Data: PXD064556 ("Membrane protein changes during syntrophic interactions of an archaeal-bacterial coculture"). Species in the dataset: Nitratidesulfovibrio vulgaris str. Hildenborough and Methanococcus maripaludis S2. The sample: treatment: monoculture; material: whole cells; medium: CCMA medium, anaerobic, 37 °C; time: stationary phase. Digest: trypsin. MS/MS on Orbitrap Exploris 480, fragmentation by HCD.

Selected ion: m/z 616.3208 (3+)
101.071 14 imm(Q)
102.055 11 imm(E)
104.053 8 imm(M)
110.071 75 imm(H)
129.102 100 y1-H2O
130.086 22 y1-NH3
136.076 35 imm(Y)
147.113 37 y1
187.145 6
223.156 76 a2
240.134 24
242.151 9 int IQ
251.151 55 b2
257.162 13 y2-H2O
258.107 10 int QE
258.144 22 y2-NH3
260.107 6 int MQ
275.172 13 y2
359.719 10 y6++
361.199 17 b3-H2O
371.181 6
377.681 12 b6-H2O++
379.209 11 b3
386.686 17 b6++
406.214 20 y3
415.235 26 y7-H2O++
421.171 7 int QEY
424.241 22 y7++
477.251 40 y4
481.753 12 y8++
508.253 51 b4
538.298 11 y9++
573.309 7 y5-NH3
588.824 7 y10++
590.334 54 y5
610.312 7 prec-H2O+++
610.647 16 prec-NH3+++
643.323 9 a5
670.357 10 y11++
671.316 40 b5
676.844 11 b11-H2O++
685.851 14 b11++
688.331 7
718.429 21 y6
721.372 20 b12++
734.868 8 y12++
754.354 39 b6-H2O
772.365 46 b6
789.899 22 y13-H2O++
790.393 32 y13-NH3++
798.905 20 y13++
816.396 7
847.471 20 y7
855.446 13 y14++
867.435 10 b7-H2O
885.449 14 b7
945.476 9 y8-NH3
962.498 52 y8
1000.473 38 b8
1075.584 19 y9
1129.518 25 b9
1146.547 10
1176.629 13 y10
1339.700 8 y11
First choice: HIQEYTLDEKLAMQK
Reliability: 0.50
Runners-up: HIQEYTIDEKLAMQK 0.50
I/L variants: identical fragment masses.
Observed mass: 1845.941 Da